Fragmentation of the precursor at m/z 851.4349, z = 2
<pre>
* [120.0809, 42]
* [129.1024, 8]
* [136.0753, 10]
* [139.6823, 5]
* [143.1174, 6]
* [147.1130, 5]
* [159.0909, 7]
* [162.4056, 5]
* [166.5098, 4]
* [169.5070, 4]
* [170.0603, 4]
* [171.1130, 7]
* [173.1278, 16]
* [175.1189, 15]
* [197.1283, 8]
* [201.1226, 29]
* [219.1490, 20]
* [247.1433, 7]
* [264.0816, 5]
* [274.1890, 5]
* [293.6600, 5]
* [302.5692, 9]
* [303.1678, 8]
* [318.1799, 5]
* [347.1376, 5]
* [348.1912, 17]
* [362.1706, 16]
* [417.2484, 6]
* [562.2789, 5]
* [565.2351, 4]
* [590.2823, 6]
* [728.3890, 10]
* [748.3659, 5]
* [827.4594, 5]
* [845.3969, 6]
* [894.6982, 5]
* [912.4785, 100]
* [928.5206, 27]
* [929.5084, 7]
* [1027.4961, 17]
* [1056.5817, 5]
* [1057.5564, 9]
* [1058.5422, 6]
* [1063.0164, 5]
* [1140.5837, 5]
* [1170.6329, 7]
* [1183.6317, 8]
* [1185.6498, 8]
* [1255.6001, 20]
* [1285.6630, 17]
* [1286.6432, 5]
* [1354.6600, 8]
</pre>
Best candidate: SIFVDLDPSPVDEIR [99%]
Modified residues: none; Calculated monoisotopic mass: 1700.8621 Da; Precursor error: -4.0 ppm; Bond coverage: 9 of 14; Source protein: Tubulin alpha chain (ASPBRDRAFT_57527, A0A1L9UBJ2); Position in protein: 67-81; Stretches of unproven order: S1-I2, P8-S9, P10-D12, E13-I14
Identified fragments:
<pre>
* [120.0809, 42] [imm. F]
* [129.1024, 8] [unassigned]
* [136.0753, 10] [unassigned]
* [139.6823, 5] [unassigned]
* [143.1174, 6] [unassigned]
* [147.1130, 5] [unassigned]
* [159.0909, 7] [unassigned]
* [162.4056, 5] [unassigned]
* [166.5098, 4] [unassigned]
* [169.5070, 4] [unassigned]
* [170.0603, 4] [unassigned]
* [171.1130, 7] [unassigned]
* [173.1278, 16] [a(2)]
* [175.1189, 15] [y(1)]
* [197.1283, 8] [PV internal]
* [201.1226, 29] [b(2)]
* [219.1490, 20] [FV-28 internal]
* [247.1433, 7] [FV internal]
* [264.0816, 5] [unassigned]
* [274.1890, 5] [unassigned]
* [293.6600, 5] [unassigned]
* [302.5692, 9] [unassigned]
* [303.1678, 8] [unassigned]
* [318.1799, 5] [unassigned]
* [347.1376, 5] [unassigned]
* [348.1912, 17] [b(3)]
* [362.1706, 16] [FVD internal]
* [417.2484, 6] [y(3)]
* [562.2789, 5] [b(5)]
* [565.2351, 4] [unassigned]
* [590.2823, 6] [unassigned]
* [728.3890, 10] [y(6)]
* [748.3659, 5] [unassigned]
* [827.4594, 5] [unassigned]
* [845.3969, 6] [unassigned]
* [894.6982, 5] [unassigned]
* [912.4785, 100] [y(8)]
* [928.5206, 27] [unassigned]
* [929.5084, 7] [unassigned]
* [1027.4961, 17] [y(9)]
* [1056.5817, 5] [unassigned]
* [1057.5564, 9] [unassigned]
* [1058.5422, 6] [unassigned]
* [1063.0164, 5] [unassigned]
* [1140.5837, 5] [y(10)]
* [1170.6329, 7] [unassigned]
* [1183.6317, 8] [unassigned]
* [1185.6498, 8] [unassigned]
* [1255.6001, 20] [y(11)]
* [1285.6630, 17] [unassigned]
* [1286.6432, 5] [unassigned]
* [1354.6600, 8] [y(12)]
</pre>

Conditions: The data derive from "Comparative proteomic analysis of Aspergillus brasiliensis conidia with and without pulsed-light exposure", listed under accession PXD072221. Taxon: Aspergillus brasiliensis CBS 101740. Sample details: strain: CBS 101740; material: conidia; treatment: pulsed light; dose: 1.24 J/cm2. Enzymatic digestion was performed using trypsin. Tandem mass spectra were obtained on Q Exactive HF.